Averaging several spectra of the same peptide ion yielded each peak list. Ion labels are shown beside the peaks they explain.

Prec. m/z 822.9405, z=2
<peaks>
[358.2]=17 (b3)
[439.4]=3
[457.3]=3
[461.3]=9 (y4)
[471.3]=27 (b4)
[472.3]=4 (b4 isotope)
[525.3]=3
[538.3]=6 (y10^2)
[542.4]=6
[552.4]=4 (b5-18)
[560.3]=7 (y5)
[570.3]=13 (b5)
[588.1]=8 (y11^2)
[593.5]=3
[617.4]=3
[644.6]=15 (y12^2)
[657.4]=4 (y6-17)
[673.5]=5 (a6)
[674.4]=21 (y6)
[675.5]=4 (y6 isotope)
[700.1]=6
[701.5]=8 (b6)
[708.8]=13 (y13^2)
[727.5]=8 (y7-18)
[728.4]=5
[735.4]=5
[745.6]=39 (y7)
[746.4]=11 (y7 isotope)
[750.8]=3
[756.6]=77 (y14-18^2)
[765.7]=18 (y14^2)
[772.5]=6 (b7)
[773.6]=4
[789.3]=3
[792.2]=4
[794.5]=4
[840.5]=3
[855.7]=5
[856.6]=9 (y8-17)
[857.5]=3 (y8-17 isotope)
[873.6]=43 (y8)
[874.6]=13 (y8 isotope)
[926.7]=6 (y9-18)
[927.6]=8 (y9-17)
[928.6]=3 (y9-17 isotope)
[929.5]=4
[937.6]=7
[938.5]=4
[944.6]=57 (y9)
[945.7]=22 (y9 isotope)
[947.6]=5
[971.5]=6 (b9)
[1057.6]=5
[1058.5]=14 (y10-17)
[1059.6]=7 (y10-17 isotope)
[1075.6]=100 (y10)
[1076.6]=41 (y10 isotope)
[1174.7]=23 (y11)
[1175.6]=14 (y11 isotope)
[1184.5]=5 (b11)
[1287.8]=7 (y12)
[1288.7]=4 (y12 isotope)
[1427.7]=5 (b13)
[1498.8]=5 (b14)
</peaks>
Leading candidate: DIELVMAQANVSRAK
Est. probability: 0.99
Mods: none
Formula: C69H121N21O23S
Theoretical neutral mass: 1643.8665 Da
Bonds covered: 13 of 14
From protein: Nascent polypeptide-associated complex subunit alpha (egd2, P87147)
Position in protein: 138-152
Order not shown by the fragments: S12-R13

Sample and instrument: Taxonomy: Schizosaccharomyces pombe. The technique used to fragment the peptides was CID. MS2 resolution: low (0.5 m/z tolerance).